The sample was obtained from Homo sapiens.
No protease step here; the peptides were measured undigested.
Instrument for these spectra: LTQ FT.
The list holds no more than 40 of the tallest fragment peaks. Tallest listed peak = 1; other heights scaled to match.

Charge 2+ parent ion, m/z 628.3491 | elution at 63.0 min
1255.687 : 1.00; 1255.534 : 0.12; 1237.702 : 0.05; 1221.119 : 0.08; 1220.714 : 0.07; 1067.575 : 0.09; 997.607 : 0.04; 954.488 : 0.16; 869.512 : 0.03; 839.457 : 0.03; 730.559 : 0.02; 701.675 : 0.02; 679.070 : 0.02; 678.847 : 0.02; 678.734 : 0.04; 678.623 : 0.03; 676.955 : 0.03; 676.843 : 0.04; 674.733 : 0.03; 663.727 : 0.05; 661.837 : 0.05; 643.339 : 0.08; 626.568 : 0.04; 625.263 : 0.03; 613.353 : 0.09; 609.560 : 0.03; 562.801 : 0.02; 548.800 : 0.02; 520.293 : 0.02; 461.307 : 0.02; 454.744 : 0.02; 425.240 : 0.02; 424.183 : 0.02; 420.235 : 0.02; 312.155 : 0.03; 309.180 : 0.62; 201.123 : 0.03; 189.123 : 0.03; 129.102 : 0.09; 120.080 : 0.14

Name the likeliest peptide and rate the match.
(ac)-SEKKQPVDLGL
Match probability: 99%
Runners-up: n/a

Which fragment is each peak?
189.123 is y2; 420.235 is b7(2+); 562.801 is b10(2+); 613.353 is y6; 643.339 is b5; 839.457 is b7; 869.512 is y8; 954.488 is b8; 997.607 is y9; 1067.575 is b9; 1255.687 is precursor